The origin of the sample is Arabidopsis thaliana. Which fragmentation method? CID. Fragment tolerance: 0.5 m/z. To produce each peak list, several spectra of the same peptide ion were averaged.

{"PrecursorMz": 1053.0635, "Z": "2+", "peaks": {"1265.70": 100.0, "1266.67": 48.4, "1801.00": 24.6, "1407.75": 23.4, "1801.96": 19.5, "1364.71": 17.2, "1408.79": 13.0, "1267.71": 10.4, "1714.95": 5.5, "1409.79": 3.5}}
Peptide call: (itraq8)-SYWVPLIEDSC(cam)K(itraq8), probability 0.90
PTMs: an iTRAQ 8-plex tag on the N-terminus, carbamidomethylation on C11 and an iTRAQ 8-plex tag on K12; Monoisotopic mass: 2104.1124 Da; Share of listed intensity explained: 76%; Cleavages seen: 3 of 11; Source protein: Small ribosomal subunit protein uS10c (RPS10, Q9LK61); Location: 101-112; Stretches of unproven order: S1-W3, P5-D9, S10-K12
Fragment assignments: y8 = 1265.70, y8 isotope = 1266.67, b9 = 1407.75, y9 = 1364.71, b9 isotope = 1408.79